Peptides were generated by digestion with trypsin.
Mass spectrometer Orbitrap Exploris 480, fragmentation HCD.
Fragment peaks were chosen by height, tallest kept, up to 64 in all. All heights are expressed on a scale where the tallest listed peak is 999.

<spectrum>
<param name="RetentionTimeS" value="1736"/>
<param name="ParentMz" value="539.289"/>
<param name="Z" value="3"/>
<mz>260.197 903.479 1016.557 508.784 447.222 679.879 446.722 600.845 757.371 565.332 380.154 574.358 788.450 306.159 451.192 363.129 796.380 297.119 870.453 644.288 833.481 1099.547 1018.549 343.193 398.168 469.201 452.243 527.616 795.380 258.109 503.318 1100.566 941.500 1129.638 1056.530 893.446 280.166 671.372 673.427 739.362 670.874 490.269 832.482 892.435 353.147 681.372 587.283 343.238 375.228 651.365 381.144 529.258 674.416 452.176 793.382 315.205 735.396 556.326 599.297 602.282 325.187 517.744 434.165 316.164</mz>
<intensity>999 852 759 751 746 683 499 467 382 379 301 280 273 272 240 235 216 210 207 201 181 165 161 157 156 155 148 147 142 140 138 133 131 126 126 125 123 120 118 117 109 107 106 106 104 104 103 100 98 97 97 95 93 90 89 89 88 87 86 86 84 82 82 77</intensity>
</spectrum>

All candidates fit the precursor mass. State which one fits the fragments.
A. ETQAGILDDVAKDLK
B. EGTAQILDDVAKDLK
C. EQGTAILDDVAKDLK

EQGTAILDDVAKDLK (C). The b and y ion matches total 12 for A, 12 for B and 16 for C.

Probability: 0.99
Annotated peaks:
260.197 y2
903.479 y8
1016.557 y9
508.784 y9²⁺
679.879 y13²⁺
600.845 y11²⁺
565.332 y10²⁺
574.358 y5
788.450 y7
297.119 b3-H2O
398.168 b4-H2O
469.201 b5-H2O
452.243 y8²⁺
258.109 b2
503.318 y4
1129.638 y10
671.372 y13-NH3²⁺
673.427 y6
670.874 y13-H2O²⁺
375.228 y3
651.365 y12²⁺
735.396 y14-NH3²⁺
556.326 y10-H2O²⁺